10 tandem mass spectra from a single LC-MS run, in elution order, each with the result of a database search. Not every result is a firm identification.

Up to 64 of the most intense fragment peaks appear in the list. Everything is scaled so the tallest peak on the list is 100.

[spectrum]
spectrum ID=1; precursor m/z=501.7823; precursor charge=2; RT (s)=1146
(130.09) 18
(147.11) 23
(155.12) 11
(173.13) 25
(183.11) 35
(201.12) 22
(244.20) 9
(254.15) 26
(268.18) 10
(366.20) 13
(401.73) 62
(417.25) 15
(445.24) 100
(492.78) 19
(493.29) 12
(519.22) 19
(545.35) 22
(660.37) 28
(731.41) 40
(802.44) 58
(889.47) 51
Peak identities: nothing assigned
Leading candidate: unidentified

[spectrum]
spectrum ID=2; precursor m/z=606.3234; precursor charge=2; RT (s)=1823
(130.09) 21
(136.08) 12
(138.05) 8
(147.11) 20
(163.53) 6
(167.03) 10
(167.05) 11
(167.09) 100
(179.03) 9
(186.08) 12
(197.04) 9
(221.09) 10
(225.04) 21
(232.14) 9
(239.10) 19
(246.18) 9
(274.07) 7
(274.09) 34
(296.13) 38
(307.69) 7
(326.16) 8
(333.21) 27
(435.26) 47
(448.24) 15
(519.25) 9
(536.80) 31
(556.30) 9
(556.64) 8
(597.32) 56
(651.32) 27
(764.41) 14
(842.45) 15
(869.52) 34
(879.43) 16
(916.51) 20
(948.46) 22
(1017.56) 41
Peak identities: nothing assigned
Leading candidate: no confident match

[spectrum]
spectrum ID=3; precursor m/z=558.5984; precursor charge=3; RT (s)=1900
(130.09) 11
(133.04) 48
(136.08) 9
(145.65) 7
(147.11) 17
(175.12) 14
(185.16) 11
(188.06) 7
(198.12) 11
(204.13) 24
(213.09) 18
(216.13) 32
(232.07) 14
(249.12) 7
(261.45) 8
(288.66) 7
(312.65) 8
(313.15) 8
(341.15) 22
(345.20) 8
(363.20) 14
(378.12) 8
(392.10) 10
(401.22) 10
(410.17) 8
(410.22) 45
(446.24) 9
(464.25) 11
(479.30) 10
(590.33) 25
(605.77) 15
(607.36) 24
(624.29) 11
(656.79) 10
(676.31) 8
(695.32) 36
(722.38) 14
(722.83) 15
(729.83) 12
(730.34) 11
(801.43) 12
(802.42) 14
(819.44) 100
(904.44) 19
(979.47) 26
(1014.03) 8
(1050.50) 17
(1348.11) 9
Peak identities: nothing assigned
Leading candidate: none found

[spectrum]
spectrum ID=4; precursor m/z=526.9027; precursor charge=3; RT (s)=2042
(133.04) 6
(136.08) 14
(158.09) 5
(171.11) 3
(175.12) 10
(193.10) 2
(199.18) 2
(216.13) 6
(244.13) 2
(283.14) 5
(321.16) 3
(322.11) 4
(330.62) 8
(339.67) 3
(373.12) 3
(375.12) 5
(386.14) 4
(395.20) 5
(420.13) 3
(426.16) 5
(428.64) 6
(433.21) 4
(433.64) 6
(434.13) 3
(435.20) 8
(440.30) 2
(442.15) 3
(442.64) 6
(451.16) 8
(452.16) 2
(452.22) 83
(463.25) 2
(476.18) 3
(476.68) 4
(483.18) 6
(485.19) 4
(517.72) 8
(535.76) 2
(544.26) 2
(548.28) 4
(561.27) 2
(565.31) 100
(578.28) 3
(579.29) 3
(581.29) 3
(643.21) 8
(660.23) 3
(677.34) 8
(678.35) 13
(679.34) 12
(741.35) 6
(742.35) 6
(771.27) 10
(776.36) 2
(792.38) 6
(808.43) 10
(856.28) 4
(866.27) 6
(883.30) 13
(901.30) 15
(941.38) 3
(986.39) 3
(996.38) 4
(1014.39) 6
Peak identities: nothing assigned
Leading candidate: unidentified

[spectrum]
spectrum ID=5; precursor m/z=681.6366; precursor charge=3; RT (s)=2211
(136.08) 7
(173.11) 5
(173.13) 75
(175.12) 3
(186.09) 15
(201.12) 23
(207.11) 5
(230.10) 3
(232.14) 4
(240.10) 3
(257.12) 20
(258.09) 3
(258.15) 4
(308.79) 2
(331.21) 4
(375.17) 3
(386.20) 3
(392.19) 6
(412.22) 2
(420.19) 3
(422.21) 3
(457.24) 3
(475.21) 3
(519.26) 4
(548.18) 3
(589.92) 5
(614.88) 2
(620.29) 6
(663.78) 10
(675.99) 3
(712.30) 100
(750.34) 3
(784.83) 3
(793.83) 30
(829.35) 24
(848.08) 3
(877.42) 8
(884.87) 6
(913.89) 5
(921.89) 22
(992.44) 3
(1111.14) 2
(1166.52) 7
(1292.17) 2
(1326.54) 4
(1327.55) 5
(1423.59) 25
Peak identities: Imm-Y (136.08); a2 (173.13); y1 (175.12); int. GQ (186.09); b2 (201.12); int. PC(cam)-CO (230.10); y2 (232.14); int. GQA (257.12); int. PC(cam) (258.09); b3 (258.15); y3 (331.21); y6²⁺ (375.17); b4 (386.20); int. GQAY (420.19); b5 (457.24); y5 (620.29); y11²⁺ (663.78); b13²⁺ (712.30); y13-H2O²⁺ (784.83); y13²⁺ (793.83); y14²⁺ (829.35); y7 (877.42); y15-NH3²⁺ (884.87); y16²⁺ (921.89); y8 (992.44); y10 (1166.52); y11 (1326.54); y11 iso1 (1327.55)
Leading candidate: SLGQAYPC(cam)SSDKEC(cam)EVGR - 99%
Precursor error: +2.3 ppm; Protein match: Dickkopf-related protein 2 (Dkk2, Q9QYZ8); Residues whose order the peaks leave open: S1-L2, Y6-P7, C14-E15

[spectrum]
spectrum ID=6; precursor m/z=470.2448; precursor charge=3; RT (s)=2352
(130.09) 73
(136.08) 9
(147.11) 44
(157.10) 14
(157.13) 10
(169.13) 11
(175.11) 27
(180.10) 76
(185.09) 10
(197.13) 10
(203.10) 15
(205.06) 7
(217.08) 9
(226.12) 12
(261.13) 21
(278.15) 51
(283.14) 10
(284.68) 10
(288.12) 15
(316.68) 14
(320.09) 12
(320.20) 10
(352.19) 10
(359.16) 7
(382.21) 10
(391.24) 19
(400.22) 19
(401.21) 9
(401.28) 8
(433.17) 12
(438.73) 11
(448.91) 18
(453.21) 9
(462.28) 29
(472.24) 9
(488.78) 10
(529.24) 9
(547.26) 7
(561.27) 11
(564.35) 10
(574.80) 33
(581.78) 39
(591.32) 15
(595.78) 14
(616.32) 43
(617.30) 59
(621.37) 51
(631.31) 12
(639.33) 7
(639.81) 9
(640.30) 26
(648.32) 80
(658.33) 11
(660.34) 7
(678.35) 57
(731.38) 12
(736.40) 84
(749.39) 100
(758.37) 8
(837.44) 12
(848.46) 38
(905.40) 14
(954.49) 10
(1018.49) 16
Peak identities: y1-NH3 (130.09); y1 (147.11); b2-CH4SO (197.13); int. M(ox)G (205.06); int. SE (217.08); b2 (261.13); y2 (278.15); int. ASE (288.12); int. M(ox)GD (320.09); int. ASEA (359.16); y3 (391.24); int. GDKV (400.22); b4 (433.17); p-CH4SO³⁺ (448.91); y4 (462.28); y9²⁺ (488.78); b5 (561.27); y11²⁺ (574.80); y5 (591.32); y12-CH4SO²⁺ (616.32); y12-NH3²⁺ (639.81); y12²⁺ (648.32); b6 (660.34); y6 (678.35); b7 (731.38); y7 (749.39); y8 (848.46); b10-CH4SO (954.49); b10 (1018.49)
Leading candidate: IM(ox)GDKVASEALMK - 99%
Precursor error: +1.7 ppm; Protein match: Periostin (Postn, Q62009); Residues whose order the peaks leave open: G3-D4

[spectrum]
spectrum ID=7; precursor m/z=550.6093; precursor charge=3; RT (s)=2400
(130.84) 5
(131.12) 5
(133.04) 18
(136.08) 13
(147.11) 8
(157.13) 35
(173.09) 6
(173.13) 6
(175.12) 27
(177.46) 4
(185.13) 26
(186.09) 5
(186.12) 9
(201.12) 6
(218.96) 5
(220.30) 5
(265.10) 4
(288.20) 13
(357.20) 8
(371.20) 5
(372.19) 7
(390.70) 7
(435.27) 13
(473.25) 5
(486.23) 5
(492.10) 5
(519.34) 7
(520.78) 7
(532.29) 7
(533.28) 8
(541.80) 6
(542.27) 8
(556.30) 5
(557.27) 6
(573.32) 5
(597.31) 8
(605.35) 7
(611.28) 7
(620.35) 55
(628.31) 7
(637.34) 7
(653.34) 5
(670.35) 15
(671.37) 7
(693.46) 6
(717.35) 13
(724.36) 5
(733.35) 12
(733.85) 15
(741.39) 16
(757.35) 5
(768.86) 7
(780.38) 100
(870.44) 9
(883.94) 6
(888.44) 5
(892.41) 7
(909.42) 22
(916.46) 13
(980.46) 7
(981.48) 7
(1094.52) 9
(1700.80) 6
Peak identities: Imm-C(cam) (133.04); a2 (157.13); y1 (175.12); b2 (185.13); int. AN (186.09); int. GK (186.12); y2 (288.20); b8²⁺ (371.20); int. AGKD (372.19); y6²⁺ (390.70); y3 (435.27); y5 (620.35); b7 (670.35); b8-NH3 (724.36); y13²⁺ (733.35); y13²⁺ iso1 (733.85); b8 (741.39); y14²⁺ (768.86); y6 (780.38); b9 (870.44); y7 (909.42); y8 (980.46)
Leading candidate: LAGKDANAEC(cam)ANFIR - 99%
Precursor error: +4.2 ppm; Protein match: Semaphorin-3D (Sema3d, Q8BH34); Residues whose order the peaks leave open: G3-N7, A11-N12

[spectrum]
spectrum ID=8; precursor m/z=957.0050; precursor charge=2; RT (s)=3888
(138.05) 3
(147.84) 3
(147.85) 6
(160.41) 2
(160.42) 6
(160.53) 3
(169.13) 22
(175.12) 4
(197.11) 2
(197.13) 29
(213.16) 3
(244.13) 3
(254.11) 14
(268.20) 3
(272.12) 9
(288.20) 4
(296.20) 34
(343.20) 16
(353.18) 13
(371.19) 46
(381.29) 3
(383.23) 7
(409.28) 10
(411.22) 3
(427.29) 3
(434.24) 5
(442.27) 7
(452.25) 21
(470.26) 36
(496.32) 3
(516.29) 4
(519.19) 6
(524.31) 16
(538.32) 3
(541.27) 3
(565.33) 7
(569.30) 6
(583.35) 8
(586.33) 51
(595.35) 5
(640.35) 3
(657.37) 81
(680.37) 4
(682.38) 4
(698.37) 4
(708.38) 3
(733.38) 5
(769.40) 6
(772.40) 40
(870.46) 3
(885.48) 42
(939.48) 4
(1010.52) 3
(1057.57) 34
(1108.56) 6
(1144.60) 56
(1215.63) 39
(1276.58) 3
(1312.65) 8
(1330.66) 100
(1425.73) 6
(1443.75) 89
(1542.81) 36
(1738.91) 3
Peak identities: nothing assigned
Leading candidate: no reliable match

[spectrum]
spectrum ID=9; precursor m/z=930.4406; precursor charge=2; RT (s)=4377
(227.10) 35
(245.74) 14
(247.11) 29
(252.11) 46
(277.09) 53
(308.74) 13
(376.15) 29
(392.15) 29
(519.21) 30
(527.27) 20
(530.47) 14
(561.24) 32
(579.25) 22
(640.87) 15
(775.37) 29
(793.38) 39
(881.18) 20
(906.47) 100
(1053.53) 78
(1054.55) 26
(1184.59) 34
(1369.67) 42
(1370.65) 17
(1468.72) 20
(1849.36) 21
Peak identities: y2-H2O (227.10); int. VM(ox) (247.11); b2 (252.11); int. M(ox)E (277.09); int. VM(ox)E (376.15); y3 (392.15); b9²⁺ (527.27); b5-H2O (561.24); b5 (579.25); b7-H2O (775.37); b7 (793.38); b8 (906.47); b9 (1053.53); b10 (1184.59); b12 (1369.67); b13 (1468.72)
Leading candidate: HNPTETILFMGQVM(ox)EP - 99%
Precursor error: +3.9 ppm; Protein match: Plasminogen activator inhibitor 1 (Serpine1, P22777); Residues whose order the peaks leave open: H1-N2, P3-E5, T6-I7, G11-Q12, M14-P16

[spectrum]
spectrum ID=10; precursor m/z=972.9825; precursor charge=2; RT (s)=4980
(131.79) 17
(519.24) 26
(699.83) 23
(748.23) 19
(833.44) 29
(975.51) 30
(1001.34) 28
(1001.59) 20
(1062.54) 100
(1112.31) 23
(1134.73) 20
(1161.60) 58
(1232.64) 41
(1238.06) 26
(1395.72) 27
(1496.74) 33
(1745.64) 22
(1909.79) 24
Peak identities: y8 (833.44); y10 (975.51); y11 (1062.54); y12 (1161.60); y13 (1232.64); y14 (1395.72); y15 (1496.74)
Leading candidate: ETAFTYAVSAAGVVNAMSR - 90%
Precursor error: +4.8 ppm; Protein match: Protein Wnt-5a (Wnt5a, P22725); Residues whose order the peaks leave open: E1-F4, G12-R19

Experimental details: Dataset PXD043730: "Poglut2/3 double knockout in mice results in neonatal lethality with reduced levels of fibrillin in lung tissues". The sample was prepared from Mus musculus. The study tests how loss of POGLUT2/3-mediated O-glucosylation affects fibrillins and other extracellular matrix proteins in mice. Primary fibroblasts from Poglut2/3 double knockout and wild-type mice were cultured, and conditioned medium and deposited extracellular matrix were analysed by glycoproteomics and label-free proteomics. Digestion was done with trypsin. Acquired on Q Exactive with HCD.